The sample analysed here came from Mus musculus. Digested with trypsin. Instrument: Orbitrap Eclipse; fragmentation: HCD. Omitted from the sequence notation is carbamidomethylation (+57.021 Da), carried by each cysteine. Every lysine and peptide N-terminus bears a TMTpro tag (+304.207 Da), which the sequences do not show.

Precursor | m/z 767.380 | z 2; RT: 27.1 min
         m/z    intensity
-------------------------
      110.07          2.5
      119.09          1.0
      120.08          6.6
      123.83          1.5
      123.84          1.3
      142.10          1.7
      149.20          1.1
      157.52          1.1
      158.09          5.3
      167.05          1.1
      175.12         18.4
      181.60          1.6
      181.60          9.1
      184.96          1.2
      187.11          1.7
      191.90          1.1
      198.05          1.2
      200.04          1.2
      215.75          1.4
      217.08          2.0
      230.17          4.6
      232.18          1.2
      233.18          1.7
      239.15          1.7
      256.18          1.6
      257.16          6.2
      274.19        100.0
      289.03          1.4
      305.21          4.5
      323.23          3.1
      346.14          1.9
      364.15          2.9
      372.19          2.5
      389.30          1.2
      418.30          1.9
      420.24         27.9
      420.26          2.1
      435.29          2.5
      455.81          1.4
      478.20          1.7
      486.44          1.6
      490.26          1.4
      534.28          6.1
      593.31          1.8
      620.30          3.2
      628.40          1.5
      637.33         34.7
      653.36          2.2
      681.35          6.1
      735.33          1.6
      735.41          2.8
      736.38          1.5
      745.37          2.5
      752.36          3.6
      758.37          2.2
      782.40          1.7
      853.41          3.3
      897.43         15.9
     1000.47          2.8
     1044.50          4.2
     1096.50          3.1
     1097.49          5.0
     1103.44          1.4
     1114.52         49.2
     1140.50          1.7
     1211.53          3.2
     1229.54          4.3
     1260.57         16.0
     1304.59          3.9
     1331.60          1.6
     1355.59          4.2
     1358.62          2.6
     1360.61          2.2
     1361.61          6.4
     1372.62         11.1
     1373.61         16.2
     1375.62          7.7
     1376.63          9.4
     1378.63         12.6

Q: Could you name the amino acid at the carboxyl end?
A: Arginine, symbol R.

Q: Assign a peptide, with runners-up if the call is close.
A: N[Deamidated]NFTDFTDVR [0.99]

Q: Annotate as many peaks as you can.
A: 120.08 imm. F, 158.09 y1-NH3, 175.12 y1, 217.08 int(TD), 256.18 y2-H2O, 257.16 y2-NH3, 274.19 y2, 305.21 tag ion, 346.14 int(FTD-H2O), 364.15 int(FTD), 372.19 y3-NH3, 420.24 b1, 478.20 int(NFTD), 490.26 y4, 534.28 b2, 620.30 y5-NH3, 637.33 y5, 653.36 a3, 681.35 b3, 735.33 y6-NH3, 752.36 y6, 758.37 prec-H2O^2, 782.40 b4, 853.41 y7, 897.43 b5, 1000.47 y8, 1044.50 b6, 1096.50 y9-H2O, 1097.49 y9-NH3, 1114.52 y9, 1260.57 b8

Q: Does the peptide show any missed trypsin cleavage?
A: Missed cleavages: none.

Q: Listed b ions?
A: b1, b2, b3, b4, b5, b6 and b8.

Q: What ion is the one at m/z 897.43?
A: The peak at m/z 897.43 belongs to b5, i.e. the first 5 residues (NNFTD), charge 1+.

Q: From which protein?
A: Adenosine 5'-monophosphoramidase HINT3 (Hint3, Q9CPS6), residues 104 to 113.